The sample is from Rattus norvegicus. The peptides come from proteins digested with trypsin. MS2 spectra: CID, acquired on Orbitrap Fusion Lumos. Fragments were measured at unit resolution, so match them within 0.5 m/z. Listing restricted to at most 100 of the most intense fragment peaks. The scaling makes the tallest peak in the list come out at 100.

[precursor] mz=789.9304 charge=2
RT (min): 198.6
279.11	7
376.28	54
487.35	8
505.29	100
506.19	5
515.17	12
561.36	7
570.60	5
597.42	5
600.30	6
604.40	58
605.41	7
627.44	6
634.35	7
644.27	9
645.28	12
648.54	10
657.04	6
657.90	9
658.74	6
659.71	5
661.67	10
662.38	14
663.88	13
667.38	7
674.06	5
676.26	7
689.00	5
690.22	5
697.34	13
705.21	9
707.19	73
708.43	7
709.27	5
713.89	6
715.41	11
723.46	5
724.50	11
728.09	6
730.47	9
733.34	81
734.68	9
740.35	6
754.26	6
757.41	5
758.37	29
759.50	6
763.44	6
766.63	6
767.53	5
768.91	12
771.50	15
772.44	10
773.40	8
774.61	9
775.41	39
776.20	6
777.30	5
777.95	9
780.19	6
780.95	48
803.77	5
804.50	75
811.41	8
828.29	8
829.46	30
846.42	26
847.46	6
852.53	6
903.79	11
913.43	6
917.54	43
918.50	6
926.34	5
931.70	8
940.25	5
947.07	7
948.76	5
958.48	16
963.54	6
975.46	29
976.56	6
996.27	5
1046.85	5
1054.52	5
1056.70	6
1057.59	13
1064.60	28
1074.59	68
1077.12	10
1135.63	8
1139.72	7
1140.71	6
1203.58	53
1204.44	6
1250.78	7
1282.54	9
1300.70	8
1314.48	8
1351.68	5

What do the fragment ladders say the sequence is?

Precursor m/z 789.9304, charge 2+, neutral mass 1577.846 Da.

With water plus a proton (19.018) as the starting point, the y ladder from the C-terminus reads:
y1 376.28: +357.26 = K(+229.16)
y2 505.29: +129.01 = E
y3 604.40: +99.11 = V
y4 733.34: +128.94 = E
y5 804.50: +71.16 = A
y6 917.54: +113.04 = L/I
y7 1064.60: +147.06 = F
y8 1135.63: +71.03 = A
y9 1250.78: +115.15 = D
y10 1351.68: +100.90 = T
Beyond the last y ion, up to the whole peptide (MH+): 227.17 = a gap, perhaps A + R, or L/I + N, or Q + V

b ladder from the N-terminus, baseline proton = 1.007:
b? 515.17: +514.16 = residues left unassigned
b? 662.38: +147.21 = F
b? 775.41: +113.03 = L/I
b? 846.42: +71.01 = A
b? 975.46: +129.04 = E
b? 1074.59: +99.13 = V
b? 1203.58: +128.99 = E
From: last b ion; to: whole peptide (MH+ - H2O); difference: 357.26 = K(+229.16)

Reading, N- to C-terminus: <227.17>TDAFLAEVEK[TMT6plex] (unresolved stretches are given as masses). L is written for L/I.

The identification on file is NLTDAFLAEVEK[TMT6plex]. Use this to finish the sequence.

227.17: NL, 227.127 by calculation
Its calculated mass is 1577.850 Da, and the precursor gives 1577.846.

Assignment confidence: near certain, 99%
Labelled peaks:
376.28 y1
505.29 y2
506.19 y2 isotope
515.17 b5
604.40 y3
605.41 y3 isotope
634.35 a6
644.27 b6-18
645.28 b6-17
662.38 b6
715.41 y4-18
733.34 y4
757.41 b7-18
758.37 b7-17
759.50 b7-17 isotope
775.41 b7
780.95 parent-18^2
804.50 y5
829.46 b8-17
846.42 b8
847.46 b8 isotope
917.54 y6
918.50 y6 isotope
958.48 b9-17
975.46 b9
976.56 b9 isotope
1057.59 b10-17
1064.60 y7
1074.59 b10
1135.63 y8
1203.58 b11
1204.44 b11 isotope
1250.78 y9
1351.68 y10